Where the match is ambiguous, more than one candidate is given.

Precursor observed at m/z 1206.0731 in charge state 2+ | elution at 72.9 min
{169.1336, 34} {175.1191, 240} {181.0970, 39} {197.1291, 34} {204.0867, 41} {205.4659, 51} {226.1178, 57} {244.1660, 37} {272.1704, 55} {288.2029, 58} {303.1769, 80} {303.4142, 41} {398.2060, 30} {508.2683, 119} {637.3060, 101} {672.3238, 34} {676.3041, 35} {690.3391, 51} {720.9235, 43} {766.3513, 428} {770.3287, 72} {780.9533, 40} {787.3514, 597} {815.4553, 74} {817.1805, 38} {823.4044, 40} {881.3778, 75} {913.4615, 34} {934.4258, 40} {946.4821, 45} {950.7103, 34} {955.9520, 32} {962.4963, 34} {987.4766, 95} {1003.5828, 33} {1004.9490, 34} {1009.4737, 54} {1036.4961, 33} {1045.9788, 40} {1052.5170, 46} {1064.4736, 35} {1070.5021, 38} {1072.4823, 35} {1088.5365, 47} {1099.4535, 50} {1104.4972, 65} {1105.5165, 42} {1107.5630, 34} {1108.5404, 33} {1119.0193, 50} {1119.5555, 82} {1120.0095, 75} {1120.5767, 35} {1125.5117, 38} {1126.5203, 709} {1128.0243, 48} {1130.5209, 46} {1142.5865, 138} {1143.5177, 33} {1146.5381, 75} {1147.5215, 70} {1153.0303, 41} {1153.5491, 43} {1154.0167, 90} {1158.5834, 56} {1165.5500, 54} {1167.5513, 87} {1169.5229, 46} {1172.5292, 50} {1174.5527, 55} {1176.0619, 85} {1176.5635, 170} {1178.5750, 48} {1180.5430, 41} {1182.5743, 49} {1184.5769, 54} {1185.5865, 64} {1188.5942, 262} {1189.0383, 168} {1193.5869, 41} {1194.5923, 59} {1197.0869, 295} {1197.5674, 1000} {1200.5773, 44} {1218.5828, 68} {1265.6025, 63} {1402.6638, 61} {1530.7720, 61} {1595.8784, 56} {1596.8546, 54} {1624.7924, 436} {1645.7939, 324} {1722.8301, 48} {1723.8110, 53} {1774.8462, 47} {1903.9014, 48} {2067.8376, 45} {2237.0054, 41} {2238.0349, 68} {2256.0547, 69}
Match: RQQMQDFFLAHKDEEWFR, probability 99%
Mods: none; Theoretical neutral mass: 2410.1277 Da; Precursor mass error: +1.6 ppm; Explained intensity: 51%; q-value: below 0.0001; Organism: Homo sapiens; Stretches of unproven order: Q2-Q5, F8-L9, W16-F17
Fragment assignments: y1 = 175.1191 | y3 = 508.2683 | y4 = 637.3060 | y5 = 766.3513 | y6 = 881.3778 | y7 = 1009.4737 | y8 = 1146.5381 | y12 = 1624.7924 | y17 2+ = 1128.0243 | b5 = 672.3238 | b6 = 787.3514 | b7 = 934.4258 | b9 = 1194.5923 | b10 = 1265.6025 | b11 = 1402.6638 | b12 = 1530.7720 | b13 = 1645.7939 | b13 2+ = 823.4044 | b14 = 1774.8462 | b15 = 1903.9014 | b17 = 2237.0054 | b17 2+ = 1119.0193 | y17-NH3 = 2238.0349 | b6-NH3 = 770.3287 | b8-NH3 = 1064.4736 | b9-H2O = 1176.5635 | b16-H2O 2+ = 1036.4961 | precursor-H2O 2+ = 1197.0869 | precursor-NH3 2+ = 1197.5674

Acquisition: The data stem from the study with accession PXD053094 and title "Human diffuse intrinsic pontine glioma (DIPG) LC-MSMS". Species of origin: Homo sapiens. Recorded for this sample: material: anti-Flag immunoprecipitate from whole-cell lysate; extract: Flag affinity pull-down, SDS-PAGE gel bands. Enzyme: trypsin. Instrument and fragmentation method: Q Exactive HF, HCD.